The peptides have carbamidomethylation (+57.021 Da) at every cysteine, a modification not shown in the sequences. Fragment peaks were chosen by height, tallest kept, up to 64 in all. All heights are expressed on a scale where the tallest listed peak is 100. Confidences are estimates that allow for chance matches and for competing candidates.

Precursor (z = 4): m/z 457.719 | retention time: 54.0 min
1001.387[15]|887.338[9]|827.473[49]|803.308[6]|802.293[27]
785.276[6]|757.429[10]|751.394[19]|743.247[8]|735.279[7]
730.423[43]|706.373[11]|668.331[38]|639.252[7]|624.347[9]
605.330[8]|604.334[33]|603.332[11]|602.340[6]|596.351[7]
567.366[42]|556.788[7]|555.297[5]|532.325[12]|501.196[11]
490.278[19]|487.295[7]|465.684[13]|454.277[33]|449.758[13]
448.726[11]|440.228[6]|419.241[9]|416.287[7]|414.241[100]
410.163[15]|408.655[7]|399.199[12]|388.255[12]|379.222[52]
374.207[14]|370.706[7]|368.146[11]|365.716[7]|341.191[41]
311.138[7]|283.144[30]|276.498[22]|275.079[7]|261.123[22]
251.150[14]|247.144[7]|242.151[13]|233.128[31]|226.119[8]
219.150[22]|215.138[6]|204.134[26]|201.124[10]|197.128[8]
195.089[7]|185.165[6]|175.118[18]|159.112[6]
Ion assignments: 204.134: y2 +GK, 341.191: y3 +H, 454.277: y4 +L, 567.366: y5 +L, 730.423: y6 +Y, 365.716: y6²⁺, 827.473: y7 +P, 414.241: y7²⁺, 276.498: y7³⁺, 449.758: y8²⁺ +A, 275.079: b2 +NC, 802.293: b6, 465.684: b7²⁺ +Q, 1001.387: b8 +A, 501.196: b8²⁺, 785.276: b6-NH3, 195.089: int HG, 233.128: int PY-CO, 251.150: int LH, 261.123: int PY, 374.207: int PYL, 624.347: int PYLLH
Best hit: NCQHDFQAPYLLHGK
Reliability: 99%
Modifications: only the fixed ones
Share of listed intensity explained: 52%
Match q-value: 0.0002
Order not shown by the fragments: N1-C2, Q3-F6, G14-K15

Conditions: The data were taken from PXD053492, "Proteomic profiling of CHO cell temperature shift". Derived from Cricetulus griseus. Conditions of this sample: strain: CHO-K1 (monoclonal antibody producing); material: cells; medium: SFM-II; treatment: 37 °C (no shift). The proteins were cleaved with trypsin. Setup: Orbitrap Eclipse, HCD.